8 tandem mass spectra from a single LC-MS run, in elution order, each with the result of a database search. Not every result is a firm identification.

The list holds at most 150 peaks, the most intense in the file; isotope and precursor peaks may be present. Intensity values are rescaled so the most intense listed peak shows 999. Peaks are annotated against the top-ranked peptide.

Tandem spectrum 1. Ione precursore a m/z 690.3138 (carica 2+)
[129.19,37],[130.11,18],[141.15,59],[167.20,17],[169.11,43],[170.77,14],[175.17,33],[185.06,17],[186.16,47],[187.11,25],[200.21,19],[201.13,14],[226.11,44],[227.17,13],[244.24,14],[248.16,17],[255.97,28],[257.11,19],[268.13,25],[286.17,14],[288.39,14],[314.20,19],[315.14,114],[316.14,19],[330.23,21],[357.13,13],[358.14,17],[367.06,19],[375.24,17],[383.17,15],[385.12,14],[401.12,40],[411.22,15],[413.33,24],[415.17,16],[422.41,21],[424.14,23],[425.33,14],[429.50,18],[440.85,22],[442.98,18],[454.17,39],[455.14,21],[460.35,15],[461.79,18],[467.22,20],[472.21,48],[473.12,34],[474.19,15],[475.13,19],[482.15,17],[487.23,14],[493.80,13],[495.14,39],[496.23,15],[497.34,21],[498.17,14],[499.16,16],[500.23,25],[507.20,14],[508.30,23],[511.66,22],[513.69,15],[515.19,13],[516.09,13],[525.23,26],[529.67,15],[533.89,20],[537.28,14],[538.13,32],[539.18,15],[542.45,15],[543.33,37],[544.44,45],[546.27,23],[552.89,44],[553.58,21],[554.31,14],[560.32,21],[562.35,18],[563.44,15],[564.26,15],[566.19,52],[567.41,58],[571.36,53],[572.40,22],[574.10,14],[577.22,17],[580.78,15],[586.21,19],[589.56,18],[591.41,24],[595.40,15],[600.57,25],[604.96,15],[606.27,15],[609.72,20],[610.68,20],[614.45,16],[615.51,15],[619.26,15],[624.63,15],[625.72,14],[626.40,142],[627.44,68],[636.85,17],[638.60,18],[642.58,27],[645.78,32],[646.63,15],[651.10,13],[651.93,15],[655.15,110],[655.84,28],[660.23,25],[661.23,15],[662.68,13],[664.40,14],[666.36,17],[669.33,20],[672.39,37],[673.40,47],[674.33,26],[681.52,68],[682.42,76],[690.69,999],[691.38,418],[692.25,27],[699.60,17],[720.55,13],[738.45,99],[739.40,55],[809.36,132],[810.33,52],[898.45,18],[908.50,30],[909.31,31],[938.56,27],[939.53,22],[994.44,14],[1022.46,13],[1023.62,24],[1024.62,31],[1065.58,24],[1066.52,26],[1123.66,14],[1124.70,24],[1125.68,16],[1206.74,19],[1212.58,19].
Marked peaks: 141.15: a2 | 169.11: b2 | 315.14: y3 | 357.13: b4 | 454.17: b5-18 | 472.21: b5 | 543.33: a6 | 566.19: y6 | 571.36: b6 | 572.40: b6 iso1 | 655.15: y14(2+) | 681.52: prec-18(2+) | 738.45: y8 | 739.40: y8 iso1 | 809.36: y9 | 810.33: y9 iso1 | 908.50: y10 | 1023.62: y11 | 1065.58: b12 | 1124.70: y12 | 1125.68: y12 iso1
Suggested sequence: APSTDVAGN[Deamidated]GGHPQA
Estimated probability: 90%
Lower-ranked matches: n/a

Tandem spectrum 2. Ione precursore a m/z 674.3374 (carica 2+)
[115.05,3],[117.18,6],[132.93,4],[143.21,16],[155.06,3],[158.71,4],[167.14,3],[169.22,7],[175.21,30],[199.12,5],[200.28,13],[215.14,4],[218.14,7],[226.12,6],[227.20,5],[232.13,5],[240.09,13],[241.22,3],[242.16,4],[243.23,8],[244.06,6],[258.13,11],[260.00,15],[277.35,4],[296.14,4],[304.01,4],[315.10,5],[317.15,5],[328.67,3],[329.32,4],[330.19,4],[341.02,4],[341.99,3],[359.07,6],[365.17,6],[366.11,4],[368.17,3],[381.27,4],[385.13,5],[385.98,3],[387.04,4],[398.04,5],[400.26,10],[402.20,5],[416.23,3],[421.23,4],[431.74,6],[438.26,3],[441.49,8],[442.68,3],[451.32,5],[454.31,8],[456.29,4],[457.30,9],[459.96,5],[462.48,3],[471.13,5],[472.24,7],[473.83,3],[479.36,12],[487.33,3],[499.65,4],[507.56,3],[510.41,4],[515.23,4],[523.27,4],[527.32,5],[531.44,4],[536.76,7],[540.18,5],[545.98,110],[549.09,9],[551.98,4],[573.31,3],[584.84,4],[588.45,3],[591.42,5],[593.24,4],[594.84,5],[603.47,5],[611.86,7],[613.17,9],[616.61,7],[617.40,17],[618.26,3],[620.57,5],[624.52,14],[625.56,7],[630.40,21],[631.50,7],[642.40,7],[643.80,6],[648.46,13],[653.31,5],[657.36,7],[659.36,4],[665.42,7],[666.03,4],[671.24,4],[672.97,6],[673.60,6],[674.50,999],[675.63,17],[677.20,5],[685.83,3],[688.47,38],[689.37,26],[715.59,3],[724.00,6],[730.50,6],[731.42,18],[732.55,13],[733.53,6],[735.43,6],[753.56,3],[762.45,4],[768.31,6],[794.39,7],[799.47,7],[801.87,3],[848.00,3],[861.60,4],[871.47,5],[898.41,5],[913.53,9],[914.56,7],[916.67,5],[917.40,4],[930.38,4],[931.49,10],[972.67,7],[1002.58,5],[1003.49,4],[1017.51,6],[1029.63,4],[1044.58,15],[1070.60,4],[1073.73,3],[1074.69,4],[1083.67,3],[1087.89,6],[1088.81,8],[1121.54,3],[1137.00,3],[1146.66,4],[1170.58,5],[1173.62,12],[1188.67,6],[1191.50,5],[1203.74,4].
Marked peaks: 143.21: b2 | 175.21: y1 | 240.09: b3-18 | 258.13: b3 | 400.26: y3-17 | 545.98: y9(2+) | 617.40: y5 | 618.26: y5 iso1 | 731.42: b7 | 913.53: b9-18 | 931.49: b9 | 1002.58: y8-17 | 1044.58: b10 | 1173.62: b11 | 1188.67: y10-17
Suggested sequence: AADAMRDVTLER
Estimated probability: 90%
Lower-ranked matches: n/a

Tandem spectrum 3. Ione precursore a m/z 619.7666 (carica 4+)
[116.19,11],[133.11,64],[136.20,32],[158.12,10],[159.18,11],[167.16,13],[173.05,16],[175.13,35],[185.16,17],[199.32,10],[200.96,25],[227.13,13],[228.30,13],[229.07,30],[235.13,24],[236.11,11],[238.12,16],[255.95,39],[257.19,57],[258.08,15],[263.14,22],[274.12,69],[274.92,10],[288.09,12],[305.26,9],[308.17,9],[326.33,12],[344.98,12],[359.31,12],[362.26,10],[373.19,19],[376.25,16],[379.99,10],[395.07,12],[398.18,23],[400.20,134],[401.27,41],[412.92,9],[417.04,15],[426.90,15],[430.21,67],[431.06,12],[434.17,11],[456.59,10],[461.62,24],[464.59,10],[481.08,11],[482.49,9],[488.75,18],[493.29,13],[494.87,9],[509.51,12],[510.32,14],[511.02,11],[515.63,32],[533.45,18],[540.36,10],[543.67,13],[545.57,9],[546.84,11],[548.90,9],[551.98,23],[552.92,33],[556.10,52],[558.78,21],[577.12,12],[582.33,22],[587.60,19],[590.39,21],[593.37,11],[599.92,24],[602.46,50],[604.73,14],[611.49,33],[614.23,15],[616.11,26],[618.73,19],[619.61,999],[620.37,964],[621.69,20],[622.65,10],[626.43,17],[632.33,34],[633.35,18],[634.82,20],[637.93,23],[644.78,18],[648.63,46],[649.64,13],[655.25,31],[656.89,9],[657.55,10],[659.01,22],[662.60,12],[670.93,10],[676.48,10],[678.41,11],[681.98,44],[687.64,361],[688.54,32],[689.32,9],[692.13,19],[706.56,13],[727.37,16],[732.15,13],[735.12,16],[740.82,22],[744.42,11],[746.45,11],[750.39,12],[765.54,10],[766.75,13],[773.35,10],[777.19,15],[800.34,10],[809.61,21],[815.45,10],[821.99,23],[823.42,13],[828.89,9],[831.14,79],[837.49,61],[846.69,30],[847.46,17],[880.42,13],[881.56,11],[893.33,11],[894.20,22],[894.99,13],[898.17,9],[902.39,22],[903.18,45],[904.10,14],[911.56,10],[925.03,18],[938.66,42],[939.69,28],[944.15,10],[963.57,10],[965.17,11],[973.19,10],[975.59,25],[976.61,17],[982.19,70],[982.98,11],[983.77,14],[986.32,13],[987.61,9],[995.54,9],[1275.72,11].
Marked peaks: 136.20: Imm-Y | 175.13: y1 | 229.07: a2 | 257.19: b2 | 400.20: y3 | 401.27: y3 iso1 | 678.41: y5 | 687.64: y18(3+) | 837.49: y14(2+) | 880.42: y7 | 903.18: y15(2+) | 938.66: y16(2+) | 982.19: y17(2+)
Suggested sequence: [Formyl]-DIC[Carbamidomethyl]PSAMGYHNQGHDSYDPKR
Estimated probability: 80%
Lower-ranked matches: n/a

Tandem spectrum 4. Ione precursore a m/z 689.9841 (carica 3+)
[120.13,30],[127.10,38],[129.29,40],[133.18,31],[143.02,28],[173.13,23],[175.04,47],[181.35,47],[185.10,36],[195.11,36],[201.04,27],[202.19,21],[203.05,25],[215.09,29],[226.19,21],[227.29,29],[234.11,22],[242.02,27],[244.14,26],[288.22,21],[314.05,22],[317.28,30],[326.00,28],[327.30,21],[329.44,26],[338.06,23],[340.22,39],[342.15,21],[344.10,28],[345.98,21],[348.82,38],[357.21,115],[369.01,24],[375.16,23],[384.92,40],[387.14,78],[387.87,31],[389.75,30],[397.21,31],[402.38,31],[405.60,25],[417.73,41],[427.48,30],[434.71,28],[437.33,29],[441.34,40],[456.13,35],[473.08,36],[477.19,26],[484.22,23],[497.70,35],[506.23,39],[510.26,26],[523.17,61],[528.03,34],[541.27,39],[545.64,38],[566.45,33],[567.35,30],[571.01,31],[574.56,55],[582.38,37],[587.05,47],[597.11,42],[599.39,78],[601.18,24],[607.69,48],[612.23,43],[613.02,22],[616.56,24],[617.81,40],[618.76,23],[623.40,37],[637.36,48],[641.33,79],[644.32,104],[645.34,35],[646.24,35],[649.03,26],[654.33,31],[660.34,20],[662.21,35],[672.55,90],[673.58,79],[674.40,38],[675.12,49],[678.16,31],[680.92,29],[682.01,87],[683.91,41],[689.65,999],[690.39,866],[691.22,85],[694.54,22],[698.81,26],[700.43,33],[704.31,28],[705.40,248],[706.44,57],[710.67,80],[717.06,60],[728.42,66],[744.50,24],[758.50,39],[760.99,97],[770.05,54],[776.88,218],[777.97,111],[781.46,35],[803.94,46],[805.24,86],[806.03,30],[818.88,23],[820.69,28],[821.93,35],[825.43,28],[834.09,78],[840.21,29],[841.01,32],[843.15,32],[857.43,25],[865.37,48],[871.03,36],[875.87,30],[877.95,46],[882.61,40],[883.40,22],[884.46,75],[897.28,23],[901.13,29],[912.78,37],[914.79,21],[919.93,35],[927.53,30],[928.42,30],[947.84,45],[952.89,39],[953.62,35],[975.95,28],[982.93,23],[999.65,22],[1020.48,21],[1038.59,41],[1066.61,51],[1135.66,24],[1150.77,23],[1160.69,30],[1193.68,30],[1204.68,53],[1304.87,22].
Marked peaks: 175.04: y1 | 244.14: b3 | 375.16: y3 | 599.39: y11(2+) | 644.32: y6 | 645.34: y6 iso1 | 705.40: y13(2+) | 760.99: y14-18(2+) or b16(2+) | 770.05: y14(2+) | 781.46: y7 | 805.24: y15(2+) | 841.01: y16(2+) | 884.46: y17(2+) | 953.62: y9 | 1066.61: y10
Suggested sequence: AGN[Deamidated]GSAAEPDMLATHPATAER
Estimated probability: 95%
Lower-ranked matches: n/a

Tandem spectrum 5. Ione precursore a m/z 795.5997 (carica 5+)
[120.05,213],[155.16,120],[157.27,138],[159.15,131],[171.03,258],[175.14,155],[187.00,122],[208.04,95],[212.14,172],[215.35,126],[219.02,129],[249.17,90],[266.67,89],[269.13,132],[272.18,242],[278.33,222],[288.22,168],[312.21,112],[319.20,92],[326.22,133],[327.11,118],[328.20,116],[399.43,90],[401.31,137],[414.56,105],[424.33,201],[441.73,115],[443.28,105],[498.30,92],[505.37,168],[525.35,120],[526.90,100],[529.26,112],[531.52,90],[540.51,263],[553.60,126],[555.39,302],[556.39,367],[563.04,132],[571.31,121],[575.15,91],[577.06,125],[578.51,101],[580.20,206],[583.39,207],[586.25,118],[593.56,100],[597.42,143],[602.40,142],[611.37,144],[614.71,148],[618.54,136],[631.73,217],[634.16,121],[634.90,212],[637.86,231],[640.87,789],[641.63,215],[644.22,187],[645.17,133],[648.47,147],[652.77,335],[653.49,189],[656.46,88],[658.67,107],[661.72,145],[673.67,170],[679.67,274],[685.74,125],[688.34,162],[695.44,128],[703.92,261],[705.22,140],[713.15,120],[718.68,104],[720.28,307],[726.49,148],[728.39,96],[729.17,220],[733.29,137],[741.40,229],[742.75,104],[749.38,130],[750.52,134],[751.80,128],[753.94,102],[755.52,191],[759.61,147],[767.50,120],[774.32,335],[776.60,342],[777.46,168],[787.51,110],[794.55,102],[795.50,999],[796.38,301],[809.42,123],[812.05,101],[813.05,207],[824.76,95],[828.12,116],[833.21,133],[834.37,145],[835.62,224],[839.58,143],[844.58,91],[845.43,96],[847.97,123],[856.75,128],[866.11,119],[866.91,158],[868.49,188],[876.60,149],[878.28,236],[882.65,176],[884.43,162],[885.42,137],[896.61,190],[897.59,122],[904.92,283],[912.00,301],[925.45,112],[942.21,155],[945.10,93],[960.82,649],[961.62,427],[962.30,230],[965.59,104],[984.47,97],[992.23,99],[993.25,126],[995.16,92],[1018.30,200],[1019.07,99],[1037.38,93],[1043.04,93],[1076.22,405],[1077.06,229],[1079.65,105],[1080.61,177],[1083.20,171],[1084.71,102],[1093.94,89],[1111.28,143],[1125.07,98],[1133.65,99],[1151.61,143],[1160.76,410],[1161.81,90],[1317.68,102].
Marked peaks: 159.15: Imm-W | 175.14: y1 | 424.33: b3 | 640.87: y17(3+) | 656.46: y6 | 749.38: b6 | 774.32: y21(3+) | 776.60: y13(2+) | 912.00: y16(2+) | 960.82: y17(2+) | 1160.76: y21(2+)
Suggested sequence: M[Oxidation]YIHTSFPNNTFALGLDDPGTILWQDKPKQNPAAR via the M+1 peak
Estimated probability: 55%
Lower-ranked matches: M[Oxidation]YIHTSFPNNTFALGLDDPGTILWQDKPKQN[Deamidated]PAAR, 20%; M[Oxidation]YIHTSFPNNTFALGLDDPGTILWQDKPKQ[Deamidated]NPAAR, 5%

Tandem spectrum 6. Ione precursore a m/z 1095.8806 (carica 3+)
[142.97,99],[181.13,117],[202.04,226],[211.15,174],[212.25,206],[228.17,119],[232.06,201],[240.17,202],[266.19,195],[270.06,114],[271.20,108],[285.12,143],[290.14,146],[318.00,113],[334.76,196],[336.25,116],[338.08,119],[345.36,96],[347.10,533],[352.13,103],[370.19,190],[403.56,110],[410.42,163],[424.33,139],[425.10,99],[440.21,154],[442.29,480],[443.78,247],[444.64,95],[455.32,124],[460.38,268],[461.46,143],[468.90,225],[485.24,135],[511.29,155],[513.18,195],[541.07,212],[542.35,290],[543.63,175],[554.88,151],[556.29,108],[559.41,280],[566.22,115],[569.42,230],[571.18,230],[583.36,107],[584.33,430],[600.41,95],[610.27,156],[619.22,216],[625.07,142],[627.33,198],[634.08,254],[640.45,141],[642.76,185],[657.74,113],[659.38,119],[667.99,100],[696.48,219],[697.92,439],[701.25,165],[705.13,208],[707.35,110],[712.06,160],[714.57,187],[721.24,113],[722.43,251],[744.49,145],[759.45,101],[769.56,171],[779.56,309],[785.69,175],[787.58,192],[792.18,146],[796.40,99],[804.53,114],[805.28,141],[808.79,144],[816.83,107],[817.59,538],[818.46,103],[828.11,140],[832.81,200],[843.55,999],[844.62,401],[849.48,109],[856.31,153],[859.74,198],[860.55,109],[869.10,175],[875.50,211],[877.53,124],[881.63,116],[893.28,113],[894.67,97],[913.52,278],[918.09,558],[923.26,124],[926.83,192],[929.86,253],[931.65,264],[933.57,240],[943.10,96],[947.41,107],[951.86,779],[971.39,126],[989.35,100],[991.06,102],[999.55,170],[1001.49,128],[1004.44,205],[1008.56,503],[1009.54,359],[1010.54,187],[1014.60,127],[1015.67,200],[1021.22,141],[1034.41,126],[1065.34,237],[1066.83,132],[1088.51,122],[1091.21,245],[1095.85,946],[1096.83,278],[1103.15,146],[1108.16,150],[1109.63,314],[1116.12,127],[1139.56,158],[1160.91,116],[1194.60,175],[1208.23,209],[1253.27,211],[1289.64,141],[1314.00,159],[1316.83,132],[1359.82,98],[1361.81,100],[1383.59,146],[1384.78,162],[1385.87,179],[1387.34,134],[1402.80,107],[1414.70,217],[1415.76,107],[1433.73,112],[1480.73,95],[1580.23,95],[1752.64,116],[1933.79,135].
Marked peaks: 266.19: b2 | 290.14: y2 | 347.10: y3 | 442.29: y4-18 | 460.38: y4 | 559.41: y5 | 722.43: y6 | 744.49: b6 | 779.56: y7 | 817.59: y15(2+) | 843.55: b7 | 844.62: b7 iso1 | 877.53: b16(2+) | 918.09: b17-18(2+) | 951.86: y18(2+) | 1008.56: y9 | 1009.54: y9 iso1 | 1139.56: b21(2+) | 1383.59: b12 | 1433.73: y13 | 1480.73: b13
Suggested sequence: HQAMFEVPNTEVPN[Deamidated]GTVVQVVQTGYVIGDR
Estimated probability: 85%
Lower-ranked matches: HQAMFEVPNTEVPNGTVVQVVQ[Deamidated]TGYVIGDR, 5%
The fragments leave the site open.

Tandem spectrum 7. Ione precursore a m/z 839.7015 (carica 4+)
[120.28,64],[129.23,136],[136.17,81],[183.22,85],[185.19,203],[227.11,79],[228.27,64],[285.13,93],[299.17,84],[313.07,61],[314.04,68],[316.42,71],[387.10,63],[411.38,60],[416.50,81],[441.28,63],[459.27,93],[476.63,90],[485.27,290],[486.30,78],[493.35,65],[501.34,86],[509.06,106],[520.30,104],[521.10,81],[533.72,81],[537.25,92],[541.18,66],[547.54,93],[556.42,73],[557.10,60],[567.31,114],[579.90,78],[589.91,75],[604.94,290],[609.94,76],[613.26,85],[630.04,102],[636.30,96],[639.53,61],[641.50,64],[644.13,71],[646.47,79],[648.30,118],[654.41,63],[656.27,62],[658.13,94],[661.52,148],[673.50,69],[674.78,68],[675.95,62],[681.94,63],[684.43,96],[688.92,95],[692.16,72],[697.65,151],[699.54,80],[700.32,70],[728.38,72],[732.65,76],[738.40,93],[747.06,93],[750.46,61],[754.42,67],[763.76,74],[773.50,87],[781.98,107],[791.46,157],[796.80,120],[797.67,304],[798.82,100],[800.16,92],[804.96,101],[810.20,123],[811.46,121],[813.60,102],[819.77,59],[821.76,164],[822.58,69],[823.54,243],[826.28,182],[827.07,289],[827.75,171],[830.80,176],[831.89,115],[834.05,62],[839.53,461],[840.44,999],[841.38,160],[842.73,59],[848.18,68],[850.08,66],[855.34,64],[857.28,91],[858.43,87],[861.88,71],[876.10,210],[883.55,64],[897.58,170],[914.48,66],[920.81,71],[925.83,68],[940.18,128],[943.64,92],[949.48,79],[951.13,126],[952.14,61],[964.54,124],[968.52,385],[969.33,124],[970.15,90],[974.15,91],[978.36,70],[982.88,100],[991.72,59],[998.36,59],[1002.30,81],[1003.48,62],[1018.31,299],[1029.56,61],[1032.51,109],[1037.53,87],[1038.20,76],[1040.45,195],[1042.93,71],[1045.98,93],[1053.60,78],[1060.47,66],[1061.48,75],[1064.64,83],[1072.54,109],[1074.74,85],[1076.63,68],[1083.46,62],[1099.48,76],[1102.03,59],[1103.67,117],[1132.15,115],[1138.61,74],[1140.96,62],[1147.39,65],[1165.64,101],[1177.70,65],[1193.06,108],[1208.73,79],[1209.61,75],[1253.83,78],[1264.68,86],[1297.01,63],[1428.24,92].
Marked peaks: 129.23: b2 | 485.27: y4 | 486.30: y4 iso1 | 501.34: b6 | 604.94: b14(2+) | 661.52: b15(2+) | 738.40: b8-18 | 876.10: y19(2+) | 883.55: y8 | 940.18: y21(2+) | 964.54: b11-17 or y9-18 | 968.52: y22(2+) | 1018.31: y23(2+) | 1074.74: y24(2+) | 1208.73: b14 | 1209.61: b14 iso1 | 1253.83: y12
Suggested sequence: GAAEGDRVAGPIGGIVGGAVGGAVGGVN[Deamidated]GVLGIDPGRR
Estimated probability: 70%
Lower-ranked matches: n/a

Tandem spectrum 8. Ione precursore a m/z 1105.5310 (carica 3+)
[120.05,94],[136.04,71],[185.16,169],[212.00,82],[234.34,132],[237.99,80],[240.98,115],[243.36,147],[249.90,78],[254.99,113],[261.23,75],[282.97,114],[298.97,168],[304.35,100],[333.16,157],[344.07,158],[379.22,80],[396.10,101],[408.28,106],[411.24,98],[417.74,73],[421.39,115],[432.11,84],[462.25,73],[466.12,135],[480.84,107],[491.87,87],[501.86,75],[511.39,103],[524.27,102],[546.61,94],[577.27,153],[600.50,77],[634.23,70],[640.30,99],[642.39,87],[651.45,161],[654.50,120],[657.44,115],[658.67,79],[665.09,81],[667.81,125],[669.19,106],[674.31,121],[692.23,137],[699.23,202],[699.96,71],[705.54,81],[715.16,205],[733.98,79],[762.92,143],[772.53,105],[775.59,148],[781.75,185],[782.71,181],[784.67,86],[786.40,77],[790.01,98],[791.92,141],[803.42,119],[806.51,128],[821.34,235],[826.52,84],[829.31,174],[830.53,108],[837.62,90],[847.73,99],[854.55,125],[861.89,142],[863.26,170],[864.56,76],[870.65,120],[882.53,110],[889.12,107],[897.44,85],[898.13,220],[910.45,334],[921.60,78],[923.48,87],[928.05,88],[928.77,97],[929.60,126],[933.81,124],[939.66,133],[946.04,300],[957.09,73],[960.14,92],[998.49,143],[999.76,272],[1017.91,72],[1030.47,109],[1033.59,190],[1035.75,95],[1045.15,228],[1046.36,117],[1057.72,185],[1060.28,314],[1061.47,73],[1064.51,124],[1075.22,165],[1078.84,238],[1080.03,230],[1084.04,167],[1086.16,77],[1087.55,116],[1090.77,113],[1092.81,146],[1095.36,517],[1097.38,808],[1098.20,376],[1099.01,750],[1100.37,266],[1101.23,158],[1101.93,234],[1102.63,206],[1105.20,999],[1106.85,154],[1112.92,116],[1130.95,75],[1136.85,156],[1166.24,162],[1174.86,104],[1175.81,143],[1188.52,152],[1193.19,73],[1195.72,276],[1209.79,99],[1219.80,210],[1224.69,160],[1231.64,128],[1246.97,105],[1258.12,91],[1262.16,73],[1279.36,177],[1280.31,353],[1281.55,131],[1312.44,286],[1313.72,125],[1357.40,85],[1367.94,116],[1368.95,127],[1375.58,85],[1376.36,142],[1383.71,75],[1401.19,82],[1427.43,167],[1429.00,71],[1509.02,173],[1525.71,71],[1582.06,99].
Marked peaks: none made
Suggested sequence: unidentified

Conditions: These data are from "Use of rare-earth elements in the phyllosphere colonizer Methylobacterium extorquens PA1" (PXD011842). The sample derives from Methylorubrum extorquens PA1. Experimental condition: strain: PA1; material: bacterial cells. Enzyme used for proteolysis: trypsin. Fragmentation was carried out by HCD, with Orbitrap Fusion as the instrument. The fragment scans are low resolution (about ±0.5 m/z).